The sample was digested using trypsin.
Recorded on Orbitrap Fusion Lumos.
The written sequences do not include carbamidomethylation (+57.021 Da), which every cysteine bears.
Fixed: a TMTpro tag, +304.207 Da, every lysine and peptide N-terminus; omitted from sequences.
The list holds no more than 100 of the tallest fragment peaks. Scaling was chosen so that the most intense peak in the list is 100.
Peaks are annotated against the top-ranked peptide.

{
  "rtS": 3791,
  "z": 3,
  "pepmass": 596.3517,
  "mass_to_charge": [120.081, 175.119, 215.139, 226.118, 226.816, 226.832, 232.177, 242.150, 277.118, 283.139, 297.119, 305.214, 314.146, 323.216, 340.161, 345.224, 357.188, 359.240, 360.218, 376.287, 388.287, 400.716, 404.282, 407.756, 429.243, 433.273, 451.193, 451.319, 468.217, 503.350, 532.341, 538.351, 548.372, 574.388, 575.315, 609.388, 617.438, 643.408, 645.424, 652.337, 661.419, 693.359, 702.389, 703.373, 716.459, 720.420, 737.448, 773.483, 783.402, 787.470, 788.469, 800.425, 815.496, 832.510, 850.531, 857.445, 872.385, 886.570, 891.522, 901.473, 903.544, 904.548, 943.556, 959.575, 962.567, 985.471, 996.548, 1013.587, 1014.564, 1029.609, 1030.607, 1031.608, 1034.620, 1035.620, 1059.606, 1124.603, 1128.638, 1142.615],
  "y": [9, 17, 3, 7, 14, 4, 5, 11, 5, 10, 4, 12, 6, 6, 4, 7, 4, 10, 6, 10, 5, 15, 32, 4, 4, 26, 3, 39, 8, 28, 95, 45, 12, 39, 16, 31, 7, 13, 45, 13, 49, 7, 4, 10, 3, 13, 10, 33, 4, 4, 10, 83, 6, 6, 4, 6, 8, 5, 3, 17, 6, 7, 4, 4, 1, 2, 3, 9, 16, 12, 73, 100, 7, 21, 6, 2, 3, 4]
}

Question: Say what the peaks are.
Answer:
- 175.119: y1 +R
- 345.224: y3 +AV
- 575.315: y5 +TE
- 703.373: y6 +Q
- 800.425: y7 +P
- 400.716: y7^2
- 901.473: y8 +T
- 1014.564: y9 +L
- 1142.615: y10 +Q
- 433.273: b2 +GA
- 532.341: b3 +V
- 645.424: b4 +I
- 773.483: b5 +Q
- 886.570: b6 +L
- 783.402: y7-NH3
- 996.548: y9-H2O
- 1124.603: y10-H2O
- 305.214: whole tag

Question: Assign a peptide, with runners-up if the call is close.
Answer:
  GAVIQLTPQTEAVR 0.99
Probable second peptide in the scan: VVASPGQGQQFEIQASK [z=4] - y1 451.319, b2 503.350, y2 538.351, b3 574.388, y3 609.388, b4 661.419, y4 737.448, b6 815.496, y5 850.531, b7 943.556, b9 1128.638